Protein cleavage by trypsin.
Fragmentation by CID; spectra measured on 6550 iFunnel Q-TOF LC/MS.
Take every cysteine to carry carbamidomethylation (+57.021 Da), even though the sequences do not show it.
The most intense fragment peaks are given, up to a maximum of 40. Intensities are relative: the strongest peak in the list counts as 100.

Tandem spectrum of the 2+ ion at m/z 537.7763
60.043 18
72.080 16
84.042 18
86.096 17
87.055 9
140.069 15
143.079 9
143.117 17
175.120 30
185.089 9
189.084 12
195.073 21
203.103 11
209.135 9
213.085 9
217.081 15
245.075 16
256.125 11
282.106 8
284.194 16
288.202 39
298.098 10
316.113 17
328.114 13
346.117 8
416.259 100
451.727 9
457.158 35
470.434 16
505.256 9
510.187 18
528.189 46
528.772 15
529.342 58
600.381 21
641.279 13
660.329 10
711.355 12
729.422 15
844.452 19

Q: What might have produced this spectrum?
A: ETDEALQLR
Estimated probability: 99%

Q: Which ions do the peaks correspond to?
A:
mz,ion
175.120,y(1)
288.202,y(2)
416.259,y(3)
529.342,y(4)
600.381,y(5)
729.422,y(6)
844.452,y(7)
213.085,b(2)-H2O
328.114,b(3)-H2O
457.158,b(4)-H2O
528.189,b(5)-H2O
641.279,b(6)-H2O
203.103,a(2)
528.772,prec-H2O^2
217.081,int. TD
245.075,int. DE
316.113,int. DEA
86.096,Imm-L/I

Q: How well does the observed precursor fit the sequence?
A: The mass error is +2.6 ppm, as the calculated m/z is 537.7749.